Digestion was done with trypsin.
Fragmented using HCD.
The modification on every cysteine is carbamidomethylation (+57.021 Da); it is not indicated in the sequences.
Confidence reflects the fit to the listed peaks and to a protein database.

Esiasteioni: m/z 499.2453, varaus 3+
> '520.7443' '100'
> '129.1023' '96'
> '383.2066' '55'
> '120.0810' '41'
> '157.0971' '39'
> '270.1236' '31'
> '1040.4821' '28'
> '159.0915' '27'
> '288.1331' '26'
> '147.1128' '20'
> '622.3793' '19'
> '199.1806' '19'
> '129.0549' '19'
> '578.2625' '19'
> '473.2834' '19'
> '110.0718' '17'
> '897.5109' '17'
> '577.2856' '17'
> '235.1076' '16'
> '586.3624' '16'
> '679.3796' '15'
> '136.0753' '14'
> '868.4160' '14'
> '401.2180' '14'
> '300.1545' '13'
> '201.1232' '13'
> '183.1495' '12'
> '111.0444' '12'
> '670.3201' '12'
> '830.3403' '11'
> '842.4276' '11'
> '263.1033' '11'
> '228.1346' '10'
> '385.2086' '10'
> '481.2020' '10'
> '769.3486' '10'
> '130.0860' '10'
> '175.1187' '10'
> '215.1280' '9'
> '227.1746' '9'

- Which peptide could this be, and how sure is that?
  [Carbamyl]-IADIPIDHPSCSK 99%

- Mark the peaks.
  y9^2+ = 520.7443, a1 = 129.1023, b1 = 157.0971, y9 = 1040.4821, y1 = 147.1128, y5 = 578.2625, imm(H) = 110.0718, y10^2+ = 577.2856, int(ADI) = 300.1545, y12^2+ = 670.3201, y7 = 830.3403, b2 = 228.1346, y4 = 481.2020, y1-17 = 130.0860

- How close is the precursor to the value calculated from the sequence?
  The expected m/z is 499.2452, making the error +0.3 ppm.